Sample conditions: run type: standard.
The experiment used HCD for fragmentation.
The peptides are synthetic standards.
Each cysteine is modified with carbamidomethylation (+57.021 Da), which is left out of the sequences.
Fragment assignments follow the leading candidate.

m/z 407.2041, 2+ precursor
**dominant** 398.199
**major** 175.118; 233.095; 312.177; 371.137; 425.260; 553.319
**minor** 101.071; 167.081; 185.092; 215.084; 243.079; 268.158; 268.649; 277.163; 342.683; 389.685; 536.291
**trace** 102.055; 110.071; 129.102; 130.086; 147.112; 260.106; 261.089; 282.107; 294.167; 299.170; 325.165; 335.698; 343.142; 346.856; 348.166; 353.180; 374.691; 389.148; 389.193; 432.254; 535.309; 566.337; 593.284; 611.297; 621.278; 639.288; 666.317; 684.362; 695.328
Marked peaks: 175.12 [y1 +R] | 312.18 [y2 +H] | 425.26 [y3 +L] | 553.32 [y4 +Q] | 277.16 [y4(2+)] | 684.36 [y5 +M] | 342.68 [y5(2+)] | 261.09 [b2 +EM] | 389.15 [b3 +Q] | 639.29 [b5 +LH] | 294.17 [y2-18] | 535.31 [y4-18] | 536.29 [y4-17] | 268.65 [y4-17(2+)] | 243.08 [b2-18] | 371.14 [b3-18] | 621.28 [b5-18] | 102.06 [a1] | 233.10 [a2] | 611.30 [a5] | 398.20 [prec-18(2+)] | 260.11 [int(MQ)] | 101.07 [imm Q] | 110.07 [imm H]
Potential peptides:
1. EMQLHR - very high, 98%
Monoisotopic mass: 812.3963 Da
Precursor error: -3.3 ppm
Observed mass: 812.394 Da